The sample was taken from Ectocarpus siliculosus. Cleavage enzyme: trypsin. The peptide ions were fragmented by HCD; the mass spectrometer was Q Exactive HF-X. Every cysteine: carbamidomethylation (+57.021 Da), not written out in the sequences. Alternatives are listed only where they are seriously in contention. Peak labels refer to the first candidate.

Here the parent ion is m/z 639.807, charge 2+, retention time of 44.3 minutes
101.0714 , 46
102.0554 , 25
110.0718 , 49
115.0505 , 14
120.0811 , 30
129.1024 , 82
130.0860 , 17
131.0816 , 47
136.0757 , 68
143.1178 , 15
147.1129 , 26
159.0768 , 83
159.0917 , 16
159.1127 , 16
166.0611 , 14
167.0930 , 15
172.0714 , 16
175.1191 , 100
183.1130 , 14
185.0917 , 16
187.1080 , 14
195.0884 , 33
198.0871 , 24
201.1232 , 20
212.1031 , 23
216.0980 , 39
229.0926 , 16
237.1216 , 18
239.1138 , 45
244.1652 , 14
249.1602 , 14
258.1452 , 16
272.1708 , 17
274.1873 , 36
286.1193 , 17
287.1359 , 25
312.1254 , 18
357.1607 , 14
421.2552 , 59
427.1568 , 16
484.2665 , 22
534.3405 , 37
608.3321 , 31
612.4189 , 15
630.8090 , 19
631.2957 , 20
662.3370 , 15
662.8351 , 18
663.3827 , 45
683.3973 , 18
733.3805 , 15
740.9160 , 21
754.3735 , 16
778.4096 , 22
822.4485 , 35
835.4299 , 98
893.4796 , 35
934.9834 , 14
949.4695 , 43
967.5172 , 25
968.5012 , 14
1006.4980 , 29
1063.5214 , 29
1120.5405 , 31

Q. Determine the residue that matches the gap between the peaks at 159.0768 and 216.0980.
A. It works out to 57.0212, which fits glycine (G) (residue mass 57.0215).

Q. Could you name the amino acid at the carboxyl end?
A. R, that is, arginine.

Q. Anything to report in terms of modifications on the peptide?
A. None.

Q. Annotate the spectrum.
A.
y1 175.1191
y2 274.1873
y3 421.2552
y4 534.3405
y5 663.3827
y6 778.4096
y7 835.4299
y8 949.4695
y9 1006.4980
y10 1063.5214
y11 1120.5405
b2 159.0768
b3 216.0980
b3-H2O 198.0871
b6-NH3 427.1568
a2 131.0816
precursor-H2O++ 630.8090
precursor-NH3++ 631.2957
internal GG 115.0505
internal GN 172.0714
internal GGN 229.0926
immonium E 102.0554
immonium F 120.0811

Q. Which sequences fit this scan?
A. TGGGGNGDELFVR 0.99